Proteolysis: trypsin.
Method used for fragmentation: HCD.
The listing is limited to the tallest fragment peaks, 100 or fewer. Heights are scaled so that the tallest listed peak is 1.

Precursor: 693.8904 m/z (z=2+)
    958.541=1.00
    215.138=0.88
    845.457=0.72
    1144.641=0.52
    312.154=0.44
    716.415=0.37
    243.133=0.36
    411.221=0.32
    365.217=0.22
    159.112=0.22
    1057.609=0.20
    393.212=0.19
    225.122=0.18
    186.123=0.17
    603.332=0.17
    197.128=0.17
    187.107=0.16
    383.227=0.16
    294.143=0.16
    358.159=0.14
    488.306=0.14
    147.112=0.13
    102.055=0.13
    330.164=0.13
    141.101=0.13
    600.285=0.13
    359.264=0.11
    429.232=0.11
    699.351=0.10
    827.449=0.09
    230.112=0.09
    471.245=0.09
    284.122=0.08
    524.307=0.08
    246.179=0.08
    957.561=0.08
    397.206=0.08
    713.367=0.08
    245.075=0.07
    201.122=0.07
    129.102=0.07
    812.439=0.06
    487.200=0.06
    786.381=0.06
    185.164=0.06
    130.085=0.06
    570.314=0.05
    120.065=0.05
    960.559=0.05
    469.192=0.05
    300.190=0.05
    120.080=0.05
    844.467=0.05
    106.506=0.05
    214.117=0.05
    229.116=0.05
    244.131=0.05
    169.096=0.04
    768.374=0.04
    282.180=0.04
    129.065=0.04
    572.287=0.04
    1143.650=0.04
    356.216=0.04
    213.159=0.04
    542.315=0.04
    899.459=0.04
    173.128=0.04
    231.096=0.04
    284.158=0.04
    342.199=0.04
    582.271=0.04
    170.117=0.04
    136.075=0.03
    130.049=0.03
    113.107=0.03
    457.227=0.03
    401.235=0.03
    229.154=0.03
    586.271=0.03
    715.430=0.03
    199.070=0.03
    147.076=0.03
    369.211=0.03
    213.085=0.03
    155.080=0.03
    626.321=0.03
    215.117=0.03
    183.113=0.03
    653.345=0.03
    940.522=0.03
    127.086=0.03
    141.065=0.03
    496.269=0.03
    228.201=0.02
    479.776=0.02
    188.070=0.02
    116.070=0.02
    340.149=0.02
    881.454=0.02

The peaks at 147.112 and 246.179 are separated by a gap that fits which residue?
A difference of 99.067 is observed; it matches valine (V), residue mass 99.068.

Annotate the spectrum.
147.11 (y1), 246.18 (y2), 359.26 (y3), 488.31 (y4), 603.33 (y5), 716.42 (y6), 845.46 (y7), 958.54 (y8), 479.78 (y8++), 1057.61 (y9), 1144.64 (y10), 243.13 (b2), 330.16 (b3), 429.23 (b4), 542.32 (b5), 899.46 (b8), 129.10 (y1-H2O), 130.09 (y1-NH3), 229.15 (y2-NH3), 827.45 (y7-H2O), 940.52 (y8-H2O), 225.12 (b2-H2O), 312.15 (b3-H2O), 411.22 (b4-H2O), 524.31 (b5-H2O), 653.35 (b6-H2O), 881.45 (b8-H2O), 102.06 (a1), 215.14 (a2), 401.24 (a4), 159.11 (int. SV-CO), 169.10 (int. SV-H2O), 173.13 (int. LS-CO), 183.11 (int. LS-H2O), 185.16 (int. VL-CO), 187.11 (int. SV), 201.12 (int. LS), 213.16 (int. VL), 229.12 (int. LN(+0.98)), 245.08 (int. N(+0.98)E), 282.18 (int. LSV-H2O), 300.19 (int. LSV), 340.15 (int. ELN(+0.98)-H2O), 342.20 (int. VLE), 356.22 (int. LEL), 358.16 (int. ELN(+0.98)), 457.23 (int. N(+0.98)ELV), 471.25 (int. LELN(+0.98)), 487.20 (int. ELN(+0.98)E)

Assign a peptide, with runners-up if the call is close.
ELSVLELN(+0.98)ELVK (0.99)

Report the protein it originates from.
Large ribosomal subunit protein bL12 (rplL, A0ABX6JDT4), residues 15 to 26.

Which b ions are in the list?
b2, b3, b4, b5 and b8.

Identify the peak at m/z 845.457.
That peak, m/z 845.457, is y7: the last 7 residues (ELNELVK), charge 1+.

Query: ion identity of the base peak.
That peak, m/z 958.541, is y8: the last 8 residues (LELNELVK), charge 1+.